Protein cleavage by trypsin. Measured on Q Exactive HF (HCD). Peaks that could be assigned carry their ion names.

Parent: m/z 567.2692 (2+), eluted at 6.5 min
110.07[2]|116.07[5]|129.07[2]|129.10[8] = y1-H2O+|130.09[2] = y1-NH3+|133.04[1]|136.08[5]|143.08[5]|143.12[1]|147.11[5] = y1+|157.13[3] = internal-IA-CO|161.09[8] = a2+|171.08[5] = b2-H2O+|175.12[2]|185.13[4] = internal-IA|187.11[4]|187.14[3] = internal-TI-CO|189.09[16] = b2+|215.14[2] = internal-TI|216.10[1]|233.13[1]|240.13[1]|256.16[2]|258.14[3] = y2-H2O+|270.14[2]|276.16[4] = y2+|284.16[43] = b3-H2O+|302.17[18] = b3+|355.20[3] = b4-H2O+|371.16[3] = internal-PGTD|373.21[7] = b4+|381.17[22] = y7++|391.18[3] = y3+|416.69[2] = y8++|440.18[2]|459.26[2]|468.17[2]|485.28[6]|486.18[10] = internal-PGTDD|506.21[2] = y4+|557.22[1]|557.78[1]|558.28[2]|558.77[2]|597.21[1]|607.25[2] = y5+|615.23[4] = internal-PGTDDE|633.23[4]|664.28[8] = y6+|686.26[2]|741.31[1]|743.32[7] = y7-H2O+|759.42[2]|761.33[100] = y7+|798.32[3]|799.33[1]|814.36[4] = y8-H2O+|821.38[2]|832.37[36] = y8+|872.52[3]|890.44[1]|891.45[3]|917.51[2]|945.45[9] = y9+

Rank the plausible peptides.
STIAPGTDDEK 0.99

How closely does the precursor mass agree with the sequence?
Calculated m/z 567.2697 implies an error of -0.8 ppm.

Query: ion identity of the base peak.
m/z 761.33 is labelled y7+, which refers to the last 7 residues (PGTDDEK), charge 1+.

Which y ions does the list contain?
y1, y2, y3, y4, y5, y6, y7, y8 and y9.